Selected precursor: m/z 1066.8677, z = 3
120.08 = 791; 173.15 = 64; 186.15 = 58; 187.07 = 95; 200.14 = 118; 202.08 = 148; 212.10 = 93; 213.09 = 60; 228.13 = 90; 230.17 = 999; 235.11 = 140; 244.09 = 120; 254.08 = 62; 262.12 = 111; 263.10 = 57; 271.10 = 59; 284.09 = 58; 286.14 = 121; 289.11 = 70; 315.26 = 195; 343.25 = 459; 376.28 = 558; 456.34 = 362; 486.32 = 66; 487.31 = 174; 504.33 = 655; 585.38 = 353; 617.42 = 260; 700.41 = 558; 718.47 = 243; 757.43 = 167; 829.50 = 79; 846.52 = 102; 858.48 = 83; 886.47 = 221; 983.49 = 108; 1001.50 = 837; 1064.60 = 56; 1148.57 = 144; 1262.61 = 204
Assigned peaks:
whole tag 230.17
b7+ 1001.50
F immonium 120.08
y2+ 504.33
b4+ 700.41
y1+ 376.28
b1+ 343.25
b2+ 456.34
b3+ 585.38
y3+ 617.42
y4+ 718.47
b6+ 886.47
b9+ 1262.61
a1+ 315.26
y2-NH3+ 487.31
b5+ 757.43
SN internal 202.08
b8+ 1148.57
DF-CO internal 235.11
LGD internal 286.14
GDA internal 244.09
NL-CO internal 200.14
FN internal 262.12
b7-H2O+ 983.49
y5+ 846.52
GE internal 187.07
NL internal 228.13
a6+ 858.48
y5-NH3+ 829.50
SSN internal 289.11
y2-H2O+ 486.32
SSN-H2O internal 271.10
DF internal 263.10
y7+ 1064.60
Potential peptides:
#1 [TMT6plex]-LLEDGEDFNLGDALDSSNSMQTIQK[TMT6plex]	very strong, 99%
PTMs: a TMT 6/10/11-plex tag on the N-terminus and a TMT 6/10/11-plex tag on K25 | Chemical formula: C130[13C]8H222N32[15N]2O50S | Calculated monoisotopic mass: 3197.5804 Da | Intensity explained: 96% | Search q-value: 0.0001 | Species: Homo sapiens | Observed mass: 3197.581 Da | Stretches of unproven order: L10-N18, S19-M20

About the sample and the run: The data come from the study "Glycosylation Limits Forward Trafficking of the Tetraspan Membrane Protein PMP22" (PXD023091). Sampled organism(s): Homo sapiens. The study asks how N-glycosylation and ER quality control factors limit plasma membrane trafficking of PMP22 and its Charcot-Marie-Tooth disease variants. Myc-tagged wild type, glycosylation-deficient N41Q and unstable L16P PMP22 were expressed in HEK293 cells and co-immunoprecipitated with anti-myc beads; interacting proteins were quantified by TMT 6-plex against mock (untagged) controls. Proteins were proteolysed with trypsin. Fragmentation technique: HCD.